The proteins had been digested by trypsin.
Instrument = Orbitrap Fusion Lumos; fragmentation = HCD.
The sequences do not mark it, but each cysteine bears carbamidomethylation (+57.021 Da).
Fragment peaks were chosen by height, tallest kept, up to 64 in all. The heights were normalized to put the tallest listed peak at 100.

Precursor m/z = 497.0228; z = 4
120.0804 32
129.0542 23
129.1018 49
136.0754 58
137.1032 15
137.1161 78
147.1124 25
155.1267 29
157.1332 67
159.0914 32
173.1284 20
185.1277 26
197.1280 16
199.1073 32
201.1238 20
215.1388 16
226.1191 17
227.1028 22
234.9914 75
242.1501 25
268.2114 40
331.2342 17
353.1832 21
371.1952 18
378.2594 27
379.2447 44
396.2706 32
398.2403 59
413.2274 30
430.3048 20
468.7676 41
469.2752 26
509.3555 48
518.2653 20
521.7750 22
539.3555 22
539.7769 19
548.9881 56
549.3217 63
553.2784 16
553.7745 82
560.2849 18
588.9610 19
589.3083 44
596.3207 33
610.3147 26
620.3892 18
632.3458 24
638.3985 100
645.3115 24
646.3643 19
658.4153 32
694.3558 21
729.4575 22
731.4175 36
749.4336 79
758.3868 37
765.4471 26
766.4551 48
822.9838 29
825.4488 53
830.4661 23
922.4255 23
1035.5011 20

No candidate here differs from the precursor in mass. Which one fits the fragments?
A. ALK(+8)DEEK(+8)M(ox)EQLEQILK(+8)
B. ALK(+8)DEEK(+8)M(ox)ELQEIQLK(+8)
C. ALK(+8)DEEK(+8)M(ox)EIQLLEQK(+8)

Candidate B: ALK(+8)DEEK(+8)M(ox)ELQEIQLK(+8). Tally of matched b and y ions: 9 for A, 12 for B and 9 for C.

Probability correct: 0.99
Identified fragments:
155.1267 y1
268.2114 y2
396.2706 y3
509.3555 y4
638.3985 y5
766.4551 y6
646.3643 y10^2
185.1277 b2
694.3558 b6
830.4661 b7
553.7745 b9^2
610.3147 b10^2
137.1161 y1-H2O
378.2594 y3-H2O
379.2447 y3-NH3
620.3892 y5-H2O
749.4336 y6-NH3
157.1332 a2
353.1832 ELQ-H2O internal
371.1952 ELQ internal